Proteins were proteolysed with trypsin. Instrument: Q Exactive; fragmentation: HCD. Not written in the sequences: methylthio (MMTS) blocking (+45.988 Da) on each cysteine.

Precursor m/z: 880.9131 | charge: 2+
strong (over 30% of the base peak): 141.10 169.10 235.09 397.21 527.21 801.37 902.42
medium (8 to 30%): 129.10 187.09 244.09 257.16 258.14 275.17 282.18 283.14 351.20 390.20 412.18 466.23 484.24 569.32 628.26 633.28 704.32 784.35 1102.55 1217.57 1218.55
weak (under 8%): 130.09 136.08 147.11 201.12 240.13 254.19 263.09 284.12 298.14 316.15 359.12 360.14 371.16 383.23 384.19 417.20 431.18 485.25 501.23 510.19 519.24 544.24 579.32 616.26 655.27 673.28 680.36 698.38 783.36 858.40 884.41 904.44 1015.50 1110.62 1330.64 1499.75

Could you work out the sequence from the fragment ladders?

At charge 2+, a precursor m/z of 880.9131 gives a neutral mass of 1759.812 Da.

Take water plus a proton (19.018) as the start and read the y series from the C-terminus:
y1 147.11: +128.09 = K
y2 275.17: +128.06 = Q
y3 390.20: +115.03 = D
y4 519.24: +129.04 = E
y5 633.28: +114.04 = N
y6 704.32: +71.04 = A
y7 801.37: +97.05 = P
y8 902.42: +101.05 = T
y9 1015.50: +113.08 = L/I
y10 1102.55: +87.05 = S
y11 1217.57: +115.02 = D
y12 1330.64: +113.07 = L/I
Remaining mass between the last y ion and MH+: 430.18 = residues left unassigned

In the b series, reading runs from the N-terminus and begins at a proton (1.007):
b2 263.09: +262.08 = a mass that would fit C(+45.99) + L/I, or D + F, or M + M
b3 360.14: +97.05 = P
b4 431.18: +71.04 = A

From these steps alone: [gap 262.08]PALDSLTPANEDQK. Read L as L or I.

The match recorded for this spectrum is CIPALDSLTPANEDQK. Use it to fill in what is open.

- C(+45.99)I: calculated 262.081, observed 262.08
Calculated mass 1759.812 Da; observed 1759.812 Da.

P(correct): 99%
Peak assignments: 129.10 (y1-H2O+) | 130.09 (y1-NH3+) | 141.10 (internal PA-CO) | 147.11 (y1+) | 169.10 (internal PA) | 201.12 (internal SL) | 235.09 (a2+) | 244.09 (internal NE) | 257.16 (y2-H2O+) | 258.14 (y2-NH3+) | 263.09 (b2+) | 275.17 (y2+) | 282.18 (internal IPA) | 283.14 (internal PAN) | 298.14 (internal LDS-H2O) | 316.15 (internal LDS) | 359.12 (internal NED) | 360.14 (b3+) | 383.23 (internal LTPA) | 384.19 (internal TPAN) | 390.20 (y3+) | 397.21 (internal PALD) | 412.18 (internal PANE) | 417.20 (internal DSLT) | 431.18 (b4+) | 484.24 (internal PALDS) | 501.23 (y4-H2O+) | 519.24 (y4+) | 527.21 (internal PANED) | 616.26 (y5-NH3+) | 633.28 (y5+) | 655.27 (internal PANEDQ) | 704.32 (y6+) | 783.36 (y7-H2O+) | 784.35 (y7-NH3+) | 801.37 (y7+) | 884.41 (y8-H2O+) | 902.42 (y8+) | 1015.50 (y9+) | 1102.55 (y10+) | 1217.57 (y11+) | 1330.64 (y12+)